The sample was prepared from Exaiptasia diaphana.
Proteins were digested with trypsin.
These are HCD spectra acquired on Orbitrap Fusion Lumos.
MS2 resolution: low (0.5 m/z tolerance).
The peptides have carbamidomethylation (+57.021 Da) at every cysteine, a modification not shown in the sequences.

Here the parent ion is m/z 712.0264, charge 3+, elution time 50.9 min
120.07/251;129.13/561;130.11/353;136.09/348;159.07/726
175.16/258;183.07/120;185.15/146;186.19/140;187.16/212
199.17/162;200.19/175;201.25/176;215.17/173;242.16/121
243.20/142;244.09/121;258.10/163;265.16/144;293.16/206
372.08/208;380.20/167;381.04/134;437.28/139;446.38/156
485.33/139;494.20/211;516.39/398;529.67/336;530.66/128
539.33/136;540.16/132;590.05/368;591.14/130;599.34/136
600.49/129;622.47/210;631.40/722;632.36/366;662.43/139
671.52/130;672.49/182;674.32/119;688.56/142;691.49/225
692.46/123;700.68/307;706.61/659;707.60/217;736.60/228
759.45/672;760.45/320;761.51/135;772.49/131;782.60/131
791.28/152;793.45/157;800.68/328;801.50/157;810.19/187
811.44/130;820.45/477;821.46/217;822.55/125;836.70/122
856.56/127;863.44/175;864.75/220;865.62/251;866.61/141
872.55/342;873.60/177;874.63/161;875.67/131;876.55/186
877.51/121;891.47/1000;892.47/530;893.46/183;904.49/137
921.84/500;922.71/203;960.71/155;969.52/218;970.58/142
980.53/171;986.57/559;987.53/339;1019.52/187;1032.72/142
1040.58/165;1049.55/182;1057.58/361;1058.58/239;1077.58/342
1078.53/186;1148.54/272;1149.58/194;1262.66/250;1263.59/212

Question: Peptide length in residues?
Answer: 18 residues.

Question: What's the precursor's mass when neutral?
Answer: Computed: 2133.057 Da. Method: (m/z − 1.00728) × 3.

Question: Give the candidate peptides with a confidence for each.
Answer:
- RYELEEAWANLKDQAAAR, probability 99%

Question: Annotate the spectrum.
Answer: y1 = 175.16, y5 = 516.39, y6 = 631.40, y7 = 759.45, y7++ = 380.20, y8 = 872.55, y9 = 986.57, y10 = 1057.58, y10++ = 529.67, y11++ = 622.47, b6 = 820.45, b7 = 891.47, b7++ = 446.38, b8 = 1077.58, b8++ = 539.33, b9 = 1148.54, b10 = 1262.66, b11++ = 688.56, b13++ = 810.19, b5-NH3 = 674.32, a1 = 129.13, a7 = 863.44, a8 = 1049.55, b17++ or y17-H2O++ = 980.53, imm. Y = 136.09, imm. W = 159.07, y6 13C = 632.36, y7 13C = 760.45, b6 13C = 821.46, y8 13C = 873.60, b7 13C = 892.47, y9 13C = 987.53, y10 13C = 1058.58, b8 13C = 1078.53, b9 13C = 1149.58, b10 13C = 1263.59

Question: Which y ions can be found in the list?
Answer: y1, y5, y6, y7, y8, y9, y10 and y11.

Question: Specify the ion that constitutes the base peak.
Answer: The ion b7 gives the peak at m/z 891.47; it corresponds to the first 7 residues (RYELEEA), charge 1+.

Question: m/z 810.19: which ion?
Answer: It is b13++ at m/z 810.19: the first 13 residues (RYELEEAWANLKD), charge 2+.

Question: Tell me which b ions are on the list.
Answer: b6, b7, b8, b9, b10, b11 and b13.